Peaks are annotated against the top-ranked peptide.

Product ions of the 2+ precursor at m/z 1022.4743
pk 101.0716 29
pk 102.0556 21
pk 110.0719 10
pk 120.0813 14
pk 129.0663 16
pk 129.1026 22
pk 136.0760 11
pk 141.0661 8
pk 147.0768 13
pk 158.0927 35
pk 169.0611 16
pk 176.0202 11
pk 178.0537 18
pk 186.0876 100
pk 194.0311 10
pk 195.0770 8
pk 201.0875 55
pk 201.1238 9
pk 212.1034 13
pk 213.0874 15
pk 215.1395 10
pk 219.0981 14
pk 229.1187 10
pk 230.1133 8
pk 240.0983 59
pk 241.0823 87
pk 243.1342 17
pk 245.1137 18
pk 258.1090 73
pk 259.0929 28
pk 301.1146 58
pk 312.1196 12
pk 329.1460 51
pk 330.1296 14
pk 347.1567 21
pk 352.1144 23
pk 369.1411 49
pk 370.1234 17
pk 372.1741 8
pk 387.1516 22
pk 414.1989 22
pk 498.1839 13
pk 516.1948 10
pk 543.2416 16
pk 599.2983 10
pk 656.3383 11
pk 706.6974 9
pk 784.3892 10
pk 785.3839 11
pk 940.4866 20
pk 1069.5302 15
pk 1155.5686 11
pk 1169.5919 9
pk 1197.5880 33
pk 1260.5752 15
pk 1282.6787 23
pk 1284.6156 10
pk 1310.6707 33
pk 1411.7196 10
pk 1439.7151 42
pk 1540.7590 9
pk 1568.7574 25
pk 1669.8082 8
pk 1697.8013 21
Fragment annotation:
y2: 219.0981
y3: 347.1567
y10: 1260.5752
b2: 186.0876
b3: 301.1146
b4: 414.1989
b5: 543.2416
b7: 784.3892
b8: 940.4866
b9: 1069.5302
b10: 1197.5880
b10(2+): 599.2983
b11: 1310.6707
b12: 1439.7151
b13: 1568.7574
b14: 1697.8013
y2-18: 201.0875
y3-18: 329.1460
y3-17: 330.1296
b2-17: 169.0611
a2: 158.0927
a10: 1169.5919
a11: 1282.6787
a12: 1411.7196
a13: 1540.7590
a14: 1669.8082
int DL-28: 201.1238
int LE-28: 215.1395
int DL: 229.1187
int EQ-28: 230.1133
int EQ-18: 240.0983
int EE-18: 241.0823
int LE: 243.1342
int EQ: 258.1090
int EE: 259.0929
int EEQ-18: 369.1411
int LEE: 372.1741
int EEQ: 387.1516
int EEEQ: 516.1948
immonium Q: 101.0716
immonium E: 102.0556
Possible identities: {"NADLEQLREQLEEEQEA": "highly likely"}
Elemental formula: C83H134N24O36; Mass error: -2.5 ppm; Explained intensity: 79%; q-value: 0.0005; Observed mass: 2042.934 Da; Order not fixed by the main ion series: N1-A2, Q6-L7, E16-A17

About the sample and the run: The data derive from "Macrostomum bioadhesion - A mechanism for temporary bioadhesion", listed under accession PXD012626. The origin of the sample is Macrostomum lignano. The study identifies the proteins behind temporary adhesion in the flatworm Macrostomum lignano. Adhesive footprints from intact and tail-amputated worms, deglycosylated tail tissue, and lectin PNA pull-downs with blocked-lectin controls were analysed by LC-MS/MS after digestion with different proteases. The sample: strain: DV1; material: tail tissue; extract: deglycosylated. Peptides were generated by digestion with Lys-N. Recorded with HCD fragmentation (instrument: Q Exactive).